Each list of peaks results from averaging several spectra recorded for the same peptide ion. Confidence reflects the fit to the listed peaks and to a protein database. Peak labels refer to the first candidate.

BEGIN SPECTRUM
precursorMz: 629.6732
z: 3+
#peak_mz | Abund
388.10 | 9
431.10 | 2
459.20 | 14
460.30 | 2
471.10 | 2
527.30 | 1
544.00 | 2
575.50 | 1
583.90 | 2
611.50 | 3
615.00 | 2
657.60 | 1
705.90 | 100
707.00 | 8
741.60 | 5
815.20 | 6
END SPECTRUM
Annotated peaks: 741.60 (y13(2+)), 815.20 (y14(2+)), 388.10 (b3-18), 459.20 (b4-18)
Proposed peptides:
1) EEFAPFLEHIVPALFK | 90%
Monoisotopic mass: 1885.9978 Da
Share of listed intensity explained: 21%
Bond coverage: 2 of 15
From protein: Probable importin subunit beta-4 (kap123, O60100)
Order not fixed by the main ion series: A4-K16

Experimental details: Sample origin: Schizosaccharomyces pombe. Which fragmentation method? CID. MS2 resolution: low (0.5 m/z tolerance).